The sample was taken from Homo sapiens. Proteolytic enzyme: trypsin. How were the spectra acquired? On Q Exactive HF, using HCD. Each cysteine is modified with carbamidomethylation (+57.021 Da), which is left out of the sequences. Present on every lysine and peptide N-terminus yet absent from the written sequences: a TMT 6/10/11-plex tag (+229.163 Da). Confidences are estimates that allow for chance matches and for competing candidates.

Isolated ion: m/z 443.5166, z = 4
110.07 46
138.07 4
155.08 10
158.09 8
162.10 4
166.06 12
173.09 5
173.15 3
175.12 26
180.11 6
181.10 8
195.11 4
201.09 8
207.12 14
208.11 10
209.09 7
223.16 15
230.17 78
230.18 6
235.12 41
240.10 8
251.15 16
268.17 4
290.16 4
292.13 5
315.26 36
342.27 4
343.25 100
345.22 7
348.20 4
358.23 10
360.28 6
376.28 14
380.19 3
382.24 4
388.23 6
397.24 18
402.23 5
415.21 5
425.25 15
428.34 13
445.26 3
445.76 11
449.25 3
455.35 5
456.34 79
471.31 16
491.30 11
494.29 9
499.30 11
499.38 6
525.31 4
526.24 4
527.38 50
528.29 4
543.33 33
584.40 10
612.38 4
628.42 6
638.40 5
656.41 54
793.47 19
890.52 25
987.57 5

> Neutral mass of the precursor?
By the relation M = (m/z − 1.00728) × 4, M is 1770.037 Da.

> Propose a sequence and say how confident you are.
LIAEQPPHLTPGIR (prob. 99%)

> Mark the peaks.
110.07 immonium H, 155.08 internal PG, 158.09 y1-NH3, 173.09 internal AE-CO, 175.12 y1, 195.11 internal PP, 201.09 internal AE, 207.12 internal PH-CO, 223.16 internal HL-CO, 230.17 whole tag, 235.12 internal PH, 251.15 internal HL, 268.17 internal PGI, 315.26 a1, 343.25 b1, 345.22 y3, 348.20 internal PHL, 388.23 y7-H2O(2+), 397.24 y7(2+), 425.25 y4-NH3, 428.34 a2, 445.26 internal PPHL, 445.76 y8(2+), 449.25 internal PHLT, 456.34 b2, 494.29 y9(2+), 499.38 a3, 525.31 y5-H2O, 527.38 b3, 543.33 y5, 793.47 y7, 890.52 y8, 987.57 y9

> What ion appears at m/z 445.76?
Ion: y8(2+). m/z: 445.76. Corresponds to the last 8 residues (PHLTPGIR), charge 2+.

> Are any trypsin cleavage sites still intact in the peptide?
There are none.